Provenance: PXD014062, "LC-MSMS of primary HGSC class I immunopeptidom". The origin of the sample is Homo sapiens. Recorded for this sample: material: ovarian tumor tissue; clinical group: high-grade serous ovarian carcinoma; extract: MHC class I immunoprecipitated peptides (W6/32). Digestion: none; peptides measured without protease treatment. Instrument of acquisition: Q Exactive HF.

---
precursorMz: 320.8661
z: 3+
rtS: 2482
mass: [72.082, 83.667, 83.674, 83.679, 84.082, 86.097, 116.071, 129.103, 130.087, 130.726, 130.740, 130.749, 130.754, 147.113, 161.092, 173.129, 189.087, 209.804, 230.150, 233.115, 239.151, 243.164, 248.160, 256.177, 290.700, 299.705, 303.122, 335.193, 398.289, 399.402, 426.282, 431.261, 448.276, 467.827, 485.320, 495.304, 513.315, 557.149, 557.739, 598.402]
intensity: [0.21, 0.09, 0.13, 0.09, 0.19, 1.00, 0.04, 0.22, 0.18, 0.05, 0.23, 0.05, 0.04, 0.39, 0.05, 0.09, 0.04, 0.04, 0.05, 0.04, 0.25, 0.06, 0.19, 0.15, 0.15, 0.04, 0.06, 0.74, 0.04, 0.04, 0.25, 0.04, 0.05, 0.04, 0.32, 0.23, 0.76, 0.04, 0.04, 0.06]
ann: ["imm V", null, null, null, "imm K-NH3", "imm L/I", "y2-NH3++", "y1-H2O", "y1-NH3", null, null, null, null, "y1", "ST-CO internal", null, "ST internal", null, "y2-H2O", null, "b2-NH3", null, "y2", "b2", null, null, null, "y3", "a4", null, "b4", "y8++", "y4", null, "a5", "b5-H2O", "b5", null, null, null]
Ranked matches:
#1 VRLGSLSTK [0.99]
Formula: C41H77N13O13
Calculated mass: 959.5764 Da
Explained intensity: 80%
Backbone bonds with an ion: 7 of 8
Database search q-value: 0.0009
Neutral mass: 959.576 Da
Residues whose order the peaks leave open: L3-G4